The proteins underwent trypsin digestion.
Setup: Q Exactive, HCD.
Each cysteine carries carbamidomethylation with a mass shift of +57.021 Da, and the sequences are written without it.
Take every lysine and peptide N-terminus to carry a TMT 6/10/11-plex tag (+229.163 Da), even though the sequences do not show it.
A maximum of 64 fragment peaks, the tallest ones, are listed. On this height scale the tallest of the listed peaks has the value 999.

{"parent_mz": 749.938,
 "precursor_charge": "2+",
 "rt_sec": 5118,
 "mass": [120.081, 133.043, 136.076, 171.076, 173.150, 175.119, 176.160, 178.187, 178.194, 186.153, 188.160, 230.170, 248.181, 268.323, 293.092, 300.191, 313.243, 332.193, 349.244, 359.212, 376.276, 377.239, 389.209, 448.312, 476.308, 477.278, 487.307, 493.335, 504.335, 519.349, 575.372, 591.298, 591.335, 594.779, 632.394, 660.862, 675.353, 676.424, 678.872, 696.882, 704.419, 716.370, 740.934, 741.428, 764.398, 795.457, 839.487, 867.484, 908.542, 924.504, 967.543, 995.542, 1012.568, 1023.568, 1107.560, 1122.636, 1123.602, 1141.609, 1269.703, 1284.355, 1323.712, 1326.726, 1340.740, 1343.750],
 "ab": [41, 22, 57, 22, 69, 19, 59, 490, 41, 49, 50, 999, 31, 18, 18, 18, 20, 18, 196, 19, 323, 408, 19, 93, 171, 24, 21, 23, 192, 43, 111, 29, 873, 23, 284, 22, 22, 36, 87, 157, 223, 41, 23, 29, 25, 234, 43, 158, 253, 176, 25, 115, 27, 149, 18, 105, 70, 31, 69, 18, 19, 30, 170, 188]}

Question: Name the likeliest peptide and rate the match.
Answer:
- FVDLYGAQK, 0.99

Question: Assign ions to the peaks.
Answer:
230.170 → intact tag
591.335 → b3
377.239 → b1
376.276 → y1
632.394 → y4
908.542 → y6
795.457 → y5
704.419 → b4
349.244 → a1
504.335 → y2
924.504 → b6
476.308 → b2
867.484 → b5
1023.568 → y7
995.542 → b7
575.372 → y3
1122.636 → y8
448.312 → a2
1123.602 → b8
136.076 → Imm-Y
839.487 → a5
120.081 → Imm-F
676.424 → a4
741.428 → prec-NH3²⁺
967.543 → a7
740.934 → prec-H2O²⁺
487.307 → y2-NH3